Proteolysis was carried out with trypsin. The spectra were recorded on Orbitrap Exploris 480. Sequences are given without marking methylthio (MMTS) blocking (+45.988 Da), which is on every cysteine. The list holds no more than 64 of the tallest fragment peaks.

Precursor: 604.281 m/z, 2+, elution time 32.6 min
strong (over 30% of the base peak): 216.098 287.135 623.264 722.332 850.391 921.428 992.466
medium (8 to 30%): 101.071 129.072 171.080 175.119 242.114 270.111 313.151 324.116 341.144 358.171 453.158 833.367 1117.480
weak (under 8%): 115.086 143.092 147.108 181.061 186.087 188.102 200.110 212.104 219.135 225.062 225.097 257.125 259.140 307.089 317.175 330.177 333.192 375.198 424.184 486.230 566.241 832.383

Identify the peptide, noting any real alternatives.
TNAAQVGIECR
Reliability: confident

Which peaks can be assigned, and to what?
101.071: Q immonium, 175.119: y1, 186.087: internal-NA, 188.102: a2, 216.098: b2, 257.125: internal-NAA, 259.140: a3, 270.111: b3-NH3, 287.135: b3, 307.089: y2-NH3, 324.116: y2, 330.177: a4, 341.144: b4-NH3, 358.171: b4, 453.158: y3, 486.230: b5, 566.241: y4, 623.264: y5, 722.332: y6, 832.383: y7-H2O, 833.367: y7-NH3, 850.391: y7, 921.428: y8, 992.466: y9